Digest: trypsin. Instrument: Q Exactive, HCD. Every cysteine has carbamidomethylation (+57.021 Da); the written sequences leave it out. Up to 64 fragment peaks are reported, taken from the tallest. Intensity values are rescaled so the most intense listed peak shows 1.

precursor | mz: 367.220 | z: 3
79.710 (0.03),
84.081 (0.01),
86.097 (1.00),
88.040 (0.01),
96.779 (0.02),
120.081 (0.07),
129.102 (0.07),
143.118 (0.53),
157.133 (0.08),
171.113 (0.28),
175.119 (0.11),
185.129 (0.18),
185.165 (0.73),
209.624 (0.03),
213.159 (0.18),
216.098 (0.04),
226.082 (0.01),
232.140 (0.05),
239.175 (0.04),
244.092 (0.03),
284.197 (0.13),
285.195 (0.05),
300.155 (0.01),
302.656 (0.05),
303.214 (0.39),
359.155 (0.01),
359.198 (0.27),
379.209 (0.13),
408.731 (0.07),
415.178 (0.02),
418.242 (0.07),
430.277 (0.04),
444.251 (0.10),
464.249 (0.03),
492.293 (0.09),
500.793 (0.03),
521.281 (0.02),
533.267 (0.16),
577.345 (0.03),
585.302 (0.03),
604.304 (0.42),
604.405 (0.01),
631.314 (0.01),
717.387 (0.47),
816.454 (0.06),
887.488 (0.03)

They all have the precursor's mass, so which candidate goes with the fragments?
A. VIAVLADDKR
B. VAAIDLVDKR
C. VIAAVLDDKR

A, namely VIAVLADDKR. Matching b and y ions: 16 for A, 6 for B and 12 for C.

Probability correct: 0.99
Ions assigned: 84.081: immonium K-NH3, 86.097: immonium L/I, 88.040: immonium D, 143.118: AV-CO internal, 157.133: IA-CO internal, 171.113: AV internal, 175.119: y1, 185.129: IA internal, 185.165: a2, 209.624: y3++, 213.159: b2, 284.197: b3, 300.155: LAD internal, 302.656: y5++, 303.214: y2, 359.155: DDK internal, 359.198: y6++, 408.731: y7++, 415.178: LADD internal, 418.242: y3, 444.251: y8++, 500.793: y9++, 533.267: y4, 604.304: y5, 717.387: y6, 816.454: y7, 887.488: y8